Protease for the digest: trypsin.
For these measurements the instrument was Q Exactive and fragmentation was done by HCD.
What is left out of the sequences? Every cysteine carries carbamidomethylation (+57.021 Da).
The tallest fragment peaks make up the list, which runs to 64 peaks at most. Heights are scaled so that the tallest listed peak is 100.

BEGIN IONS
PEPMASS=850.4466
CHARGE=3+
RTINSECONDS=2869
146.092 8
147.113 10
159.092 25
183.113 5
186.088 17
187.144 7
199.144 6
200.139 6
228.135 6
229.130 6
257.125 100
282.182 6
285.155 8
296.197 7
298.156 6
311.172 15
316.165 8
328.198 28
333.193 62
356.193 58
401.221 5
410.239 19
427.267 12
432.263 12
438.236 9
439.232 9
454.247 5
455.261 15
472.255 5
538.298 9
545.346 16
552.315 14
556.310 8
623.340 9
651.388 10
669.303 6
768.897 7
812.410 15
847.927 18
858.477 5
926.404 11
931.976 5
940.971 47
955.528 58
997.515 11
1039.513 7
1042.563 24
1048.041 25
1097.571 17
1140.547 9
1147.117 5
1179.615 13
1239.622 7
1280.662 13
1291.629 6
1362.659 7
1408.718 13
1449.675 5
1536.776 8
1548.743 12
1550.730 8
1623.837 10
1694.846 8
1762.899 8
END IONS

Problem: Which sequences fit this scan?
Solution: AGQVVTIWASGAGATHSPPTDLVWK
P(correct): 99%

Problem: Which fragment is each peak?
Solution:
257.125  b3
333.193  y2
356.193  b4
955.528  y8
940.971  y18^2+
328.198  a4
159.092  imm(W)
1048.041  y20^2+
1042.563  y9
847.927  y17^2+
1097.571  y21^2+
186.088  internal-GQ
545.346  y4
455.261  b5
812.410  y16^2+
1280.662  y11
1408.718  y13
1179.615  y10
427.267  a5
432.263  y3
997.515  y19^2+
147.113  y1
1623.837  y16
651.388  b7-H2O
538.298  b6-H2O
623.340  internal-PPTDLV
438.236  b5-NH3
285.155  internal-GQV
316.165  y2-NH3
556.310  b6
1536.776  y15
1694.846  y17
1039.513  y20-NH3^2+
768.897  y15^2+
1239.622  y24^2+
200.139  internal-QV-CO
229.130  a3
199.144  internal-VV
228.135  internal-QV
472.255  internal-TIWA
931.976  y18-H2O^2+
1147.117  y22^2+
858.477  y7
401.221  internal-TIW